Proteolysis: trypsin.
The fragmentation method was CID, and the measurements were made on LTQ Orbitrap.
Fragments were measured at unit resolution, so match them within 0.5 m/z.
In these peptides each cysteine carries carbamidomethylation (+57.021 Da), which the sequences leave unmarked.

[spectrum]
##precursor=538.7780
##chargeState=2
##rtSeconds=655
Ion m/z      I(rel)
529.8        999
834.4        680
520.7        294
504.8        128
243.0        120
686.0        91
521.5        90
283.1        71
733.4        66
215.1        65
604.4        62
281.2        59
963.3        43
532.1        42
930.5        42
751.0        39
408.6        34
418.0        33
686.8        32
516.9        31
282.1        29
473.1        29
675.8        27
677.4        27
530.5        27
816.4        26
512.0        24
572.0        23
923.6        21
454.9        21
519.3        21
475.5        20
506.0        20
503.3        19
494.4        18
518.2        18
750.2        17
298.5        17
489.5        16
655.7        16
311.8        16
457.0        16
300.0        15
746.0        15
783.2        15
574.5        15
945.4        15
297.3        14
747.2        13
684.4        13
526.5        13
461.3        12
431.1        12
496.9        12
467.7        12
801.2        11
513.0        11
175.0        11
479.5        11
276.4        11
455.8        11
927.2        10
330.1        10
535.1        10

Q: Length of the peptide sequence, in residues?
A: Residue count: 9.

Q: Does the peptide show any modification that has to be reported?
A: No reportable modification.

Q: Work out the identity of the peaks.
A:
604.4	y5
733.4	y6 +E
834.4	y7 +T
963.3	y8 +E
243.0	b2 +IE
473.1	b4 +TE
930.5	b8
816.4	y7-18
215.1	a2
529.8	p-18^2

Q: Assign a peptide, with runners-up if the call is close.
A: {"IETETQVEK": "near certain, 99%"}

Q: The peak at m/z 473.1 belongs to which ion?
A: The signal at m/z 473.1 corresponds to b4, namely the first 4 residues (IETE), charge 1+.

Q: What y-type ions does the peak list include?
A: y5, y6, y7 and y8.